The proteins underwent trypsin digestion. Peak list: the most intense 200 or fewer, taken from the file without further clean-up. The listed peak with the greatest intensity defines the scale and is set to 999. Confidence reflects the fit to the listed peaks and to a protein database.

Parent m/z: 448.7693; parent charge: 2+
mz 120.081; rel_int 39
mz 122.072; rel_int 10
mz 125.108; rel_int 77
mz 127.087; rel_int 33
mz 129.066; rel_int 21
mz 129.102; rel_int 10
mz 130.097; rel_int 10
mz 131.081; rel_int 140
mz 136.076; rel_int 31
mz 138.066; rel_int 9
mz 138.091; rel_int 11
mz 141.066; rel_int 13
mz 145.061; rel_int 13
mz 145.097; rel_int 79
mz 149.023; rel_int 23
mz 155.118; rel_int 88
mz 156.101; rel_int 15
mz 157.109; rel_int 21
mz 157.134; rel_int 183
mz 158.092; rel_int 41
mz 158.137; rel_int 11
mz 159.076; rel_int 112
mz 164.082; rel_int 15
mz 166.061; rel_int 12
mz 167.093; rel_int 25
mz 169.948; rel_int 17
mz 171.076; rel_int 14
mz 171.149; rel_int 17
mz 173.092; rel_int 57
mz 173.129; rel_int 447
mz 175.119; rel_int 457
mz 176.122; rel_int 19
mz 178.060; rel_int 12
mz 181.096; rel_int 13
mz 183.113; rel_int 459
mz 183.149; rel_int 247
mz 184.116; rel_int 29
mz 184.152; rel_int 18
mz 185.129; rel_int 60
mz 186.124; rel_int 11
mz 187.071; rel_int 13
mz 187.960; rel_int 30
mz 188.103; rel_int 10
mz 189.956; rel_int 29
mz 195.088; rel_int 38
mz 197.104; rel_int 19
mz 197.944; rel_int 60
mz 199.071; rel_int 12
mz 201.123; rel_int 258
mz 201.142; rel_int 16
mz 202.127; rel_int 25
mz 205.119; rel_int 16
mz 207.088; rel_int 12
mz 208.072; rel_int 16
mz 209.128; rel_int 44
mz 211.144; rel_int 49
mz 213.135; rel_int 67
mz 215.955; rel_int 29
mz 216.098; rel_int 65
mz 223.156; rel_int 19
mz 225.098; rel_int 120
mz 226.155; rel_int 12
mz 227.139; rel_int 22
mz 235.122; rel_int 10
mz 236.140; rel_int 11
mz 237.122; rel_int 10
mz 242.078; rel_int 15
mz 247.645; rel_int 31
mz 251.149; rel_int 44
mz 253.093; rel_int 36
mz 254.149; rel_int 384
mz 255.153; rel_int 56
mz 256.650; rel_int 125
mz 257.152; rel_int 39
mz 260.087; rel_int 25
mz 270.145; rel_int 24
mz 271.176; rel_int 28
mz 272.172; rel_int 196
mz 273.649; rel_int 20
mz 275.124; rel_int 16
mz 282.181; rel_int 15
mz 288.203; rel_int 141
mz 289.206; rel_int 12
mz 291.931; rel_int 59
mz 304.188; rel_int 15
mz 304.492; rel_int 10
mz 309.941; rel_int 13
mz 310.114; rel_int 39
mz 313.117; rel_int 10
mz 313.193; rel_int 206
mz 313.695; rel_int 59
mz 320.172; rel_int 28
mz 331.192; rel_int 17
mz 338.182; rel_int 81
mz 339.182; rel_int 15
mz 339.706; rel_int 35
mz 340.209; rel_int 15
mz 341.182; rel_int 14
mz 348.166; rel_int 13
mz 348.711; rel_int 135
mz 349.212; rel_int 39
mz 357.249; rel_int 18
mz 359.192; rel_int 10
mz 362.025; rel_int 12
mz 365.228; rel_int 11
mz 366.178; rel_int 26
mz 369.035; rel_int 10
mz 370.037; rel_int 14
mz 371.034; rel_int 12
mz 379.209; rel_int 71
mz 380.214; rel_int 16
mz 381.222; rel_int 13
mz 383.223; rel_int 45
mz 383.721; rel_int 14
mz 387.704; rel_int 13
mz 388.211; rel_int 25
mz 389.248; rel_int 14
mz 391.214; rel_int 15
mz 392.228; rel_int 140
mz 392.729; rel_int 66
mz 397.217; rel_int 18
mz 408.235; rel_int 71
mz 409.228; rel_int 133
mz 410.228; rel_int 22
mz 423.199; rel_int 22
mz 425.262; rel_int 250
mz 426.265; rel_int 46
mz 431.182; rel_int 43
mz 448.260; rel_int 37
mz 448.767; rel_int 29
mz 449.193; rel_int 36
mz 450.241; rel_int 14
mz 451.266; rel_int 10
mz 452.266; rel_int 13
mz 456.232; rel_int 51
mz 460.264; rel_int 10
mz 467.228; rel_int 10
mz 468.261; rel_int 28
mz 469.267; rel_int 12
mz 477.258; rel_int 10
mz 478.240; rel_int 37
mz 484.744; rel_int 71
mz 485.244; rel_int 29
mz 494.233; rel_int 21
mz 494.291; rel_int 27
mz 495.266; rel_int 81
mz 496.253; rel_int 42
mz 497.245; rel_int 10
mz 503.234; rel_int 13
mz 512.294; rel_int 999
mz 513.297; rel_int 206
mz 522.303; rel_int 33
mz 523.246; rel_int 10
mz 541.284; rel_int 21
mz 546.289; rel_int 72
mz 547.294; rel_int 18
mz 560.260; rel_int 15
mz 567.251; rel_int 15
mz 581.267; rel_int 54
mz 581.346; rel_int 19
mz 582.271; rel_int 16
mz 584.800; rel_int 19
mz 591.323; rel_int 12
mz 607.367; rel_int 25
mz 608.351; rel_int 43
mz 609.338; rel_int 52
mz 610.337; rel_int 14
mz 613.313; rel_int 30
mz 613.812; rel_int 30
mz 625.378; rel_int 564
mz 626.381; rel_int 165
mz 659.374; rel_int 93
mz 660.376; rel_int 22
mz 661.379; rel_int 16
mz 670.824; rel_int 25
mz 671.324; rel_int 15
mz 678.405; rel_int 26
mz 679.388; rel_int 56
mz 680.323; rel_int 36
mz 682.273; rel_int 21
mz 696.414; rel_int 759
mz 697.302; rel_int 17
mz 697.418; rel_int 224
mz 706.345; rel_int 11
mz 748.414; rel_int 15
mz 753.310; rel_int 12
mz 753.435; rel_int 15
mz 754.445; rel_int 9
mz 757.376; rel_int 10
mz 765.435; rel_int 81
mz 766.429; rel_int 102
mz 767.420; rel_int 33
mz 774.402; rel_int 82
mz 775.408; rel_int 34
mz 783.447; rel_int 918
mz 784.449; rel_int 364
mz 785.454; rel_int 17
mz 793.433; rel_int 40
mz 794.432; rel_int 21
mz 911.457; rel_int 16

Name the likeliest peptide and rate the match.
#1 LSALSHLR | firm

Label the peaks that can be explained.
175.12: y1, 288.20: y2, 425.26: y3, 512.29: y4, 256.65: y4^2+, 625.38: y5, 313.19: y5^2+, 696.41: y6, 348.71: y6^2+, 783.45: y7, 392.23: y7^2+, 201.12: b2, 609.34: b6, 157.11: y1-18, 158.09: y1-17, 271.18: y2-17, 408.24: y3-17, 495.27: y4-17, 247.65: y4-18^2+, 607.37: y5-18, 608.35: y5-17, 304.19: y5-18^2+, 678.41: y6-18, 679.39: y6-17, 339.71: y6-18^2+, 765.44: y7-18, 383.22: y7-18^2+, 183.11: b2-18, 254.15: b3-18, 591.32: b6-18, 173.13: a2, 448.77: p^2+, 131.08: int SA-28, 141.07: int SA-18, 157.13: int AL-28, 159.08: int SA, 185.13: int AL, 197.10: int SH-28, 207.09: int SH-18, 223.16: int HL-28, 225.10: int SH, 251.15: int HL, 320.17: int LSH-18, 338.18: int LSH, 359.19: int SALS, 451.27: int LSHL, 158.14: int AL-28 M+1, 176.12: y1 M+1, 184.12: b2-18 M+1, 202.13: b2 M+1, 255.15: b3-18 M+1, 257.15: y4^2+ M+1, 289.21: y2 M+1, 313.70: y5^2+ M+1, 339.18: int LSH M+1, 340.21: y6-18^2+ M+1, 349.21: y6^2+ M+1, 383.72: y7-18^2+ M+1, 392.73: y7^2+ M+1, 426.27: y3 M+1, 513.30: y4 M+1, 610.34: b6 M+1, 626.38: y5 M+1, 697.42: y6 M+1, 784.45: y7 M+1, 785.45: y7 M+2

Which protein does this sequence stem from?
Transketolase (PTSG_02446, F2U283, Salpingoeca rosetta), residues 459 to 466.

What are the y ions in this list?
y1, y2, y3, y4, y5, y6 and y7.

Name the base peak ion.
m/z 512.294 is due to y4, that is, the last 4 residues (SHLR), charge 1+.

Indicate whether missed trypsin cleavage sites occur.
No, none.